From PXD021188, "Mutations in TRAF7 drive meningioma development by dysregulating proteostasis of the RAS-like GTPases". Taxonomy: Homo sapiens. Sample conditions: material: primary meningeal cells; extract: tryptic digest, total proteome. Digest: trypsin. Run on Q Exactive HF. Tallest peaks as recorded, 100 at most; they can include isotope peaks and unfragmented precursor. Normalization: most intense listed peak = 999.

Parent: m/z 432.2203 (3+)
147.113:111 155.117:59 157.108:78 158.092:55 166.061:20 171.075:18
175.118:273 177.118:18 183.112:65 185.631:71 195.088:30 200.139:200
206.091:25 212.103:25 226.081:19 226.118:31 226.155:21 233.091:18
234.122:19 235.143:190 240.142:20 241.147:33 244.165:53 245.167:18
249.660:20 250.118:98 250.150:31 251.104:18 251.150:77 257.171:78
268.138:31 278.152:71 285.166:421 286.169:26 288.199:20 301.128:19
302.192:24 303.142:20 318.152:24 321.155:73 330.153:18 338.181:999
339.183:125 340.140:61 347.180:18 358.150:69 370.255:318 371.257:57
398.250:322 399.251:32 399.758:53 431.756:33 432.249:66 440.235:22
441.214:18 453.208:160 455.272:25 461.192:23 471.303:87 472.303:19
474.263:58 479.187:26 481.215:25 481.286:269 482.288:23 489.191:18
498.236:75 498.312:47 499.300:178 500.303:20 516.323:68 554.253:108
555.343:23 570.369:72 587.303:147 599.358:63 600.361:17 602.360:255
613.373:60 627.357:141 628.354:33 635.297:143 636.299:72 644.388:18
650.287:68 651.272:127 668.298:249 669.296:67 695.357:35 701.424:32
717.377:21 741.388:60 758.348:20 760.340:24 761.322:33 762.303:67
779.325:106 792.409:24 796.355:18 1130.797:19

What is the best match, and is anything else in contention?
RQITQNTDYR, firm, 99%

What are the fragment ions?
175.12 = y1+; 338.18 = y2+; 453.21 = y3+; 554.25 = y4+; 668.30 = y5+; 796.36 = y6+; 285.17 = b2+; 398.25 = b3+; 499.30 = b4+; 250.15 = b4++; 627.36 = b5+; 157.11 = y1-H2O+; 158.09 = y1-NH3+; 321.16 = y2-NH3+; 650.29 = y5-H2O+; 651.27 = y5-NH3+; 779.33 = y6-NH3+; 268.14 = b2-NH3+; 481.29 = b4-H2O+; 241.15 = b4-H2O++; 257.17 = a2+; 370.26 = a3+; 471.30 = a4+; 599.36 = a5+; 286.17 = b2+ isotope; 339.18 = y2+ isotope; 371.26 = a3+ isotope; 399.25 = b3+ isotope; 472.30 = a4+ isotope; 482.29 = b4-H2O+ isotope; 500.30 = b4+ isotope; 600.36 = a5+ isotope; 669.30 = y5+ isotope

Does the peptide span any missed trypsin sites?
The peptide has 1, after R1.

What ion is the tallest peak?
You are looking at y2+ at m/z 338.181, which corresponds to the last 2 residues (YR), charge 1+.

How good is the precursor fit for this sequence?
Theoretical m/z 432.2215; mass error -2.7 ppm.